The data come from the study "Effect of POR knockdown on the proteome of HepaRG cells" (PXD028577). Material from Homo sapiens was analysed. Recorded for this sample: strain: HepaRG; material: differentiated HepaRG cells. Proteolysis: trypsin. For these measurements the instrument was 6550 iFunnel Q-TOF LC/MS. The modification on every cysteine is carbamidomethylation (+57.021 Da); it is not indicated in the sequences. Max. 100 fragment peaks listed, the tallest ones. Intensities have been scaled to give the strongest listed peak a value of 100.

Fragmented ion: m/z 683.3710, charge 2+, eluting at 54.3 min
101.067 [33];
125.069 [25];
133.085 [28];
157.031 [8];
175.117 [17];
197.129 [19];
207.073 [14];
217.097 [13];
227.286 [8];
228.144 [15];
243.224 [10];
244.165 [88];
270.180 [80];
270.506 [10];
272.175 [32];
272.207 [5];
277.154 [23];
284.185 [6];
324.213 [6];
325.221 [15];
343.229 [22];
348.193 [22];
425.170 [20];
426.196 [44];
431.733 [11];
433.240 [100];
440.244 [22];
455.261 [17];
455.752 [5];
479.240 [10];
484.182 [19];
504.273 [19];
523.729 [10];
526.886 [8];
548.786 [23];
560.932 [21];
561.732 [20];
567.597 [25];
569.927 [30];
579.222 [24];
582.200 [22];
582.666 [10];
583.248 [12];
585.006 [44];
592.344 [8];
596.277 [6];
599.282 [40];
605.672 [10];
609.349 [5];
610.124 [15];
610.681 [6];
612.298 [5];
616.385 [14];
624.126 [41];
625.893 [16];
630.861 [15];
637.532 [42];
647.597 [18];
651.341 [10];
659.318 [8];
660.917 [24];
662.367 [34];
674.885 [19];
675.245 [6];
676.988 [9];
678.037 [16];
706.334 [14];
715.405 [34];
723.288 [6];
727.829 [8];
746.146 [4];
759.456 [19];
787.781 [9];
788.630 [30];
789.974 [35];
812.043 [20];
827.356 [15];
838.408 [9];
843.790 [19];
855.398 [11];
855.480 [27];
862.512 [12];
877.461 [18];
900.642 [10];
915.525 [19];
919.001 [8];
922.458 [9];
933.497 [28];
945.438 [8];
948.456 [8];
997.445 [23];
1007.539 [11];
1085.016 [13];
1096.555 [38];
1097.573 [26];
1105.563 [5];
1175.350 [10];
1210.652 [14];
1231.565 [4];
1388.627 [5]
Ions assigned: y2 = 244.17, y3 = 343.23, y7 = 715.41, y8++ = 431.73, y9 = 933.50, y10 = 1096.56, y10++ = 548.79, b2 = 270.18, b3 = 433.24, b4 = 504.27, b5 = 651.34, b8 = 922.46, y3-H2O = 325.22
Putative IDs: {"[Carbamyl]-LLYAFAEATVPK": "leaning, 80%"}
Measured neutral mass: 1364.727 Da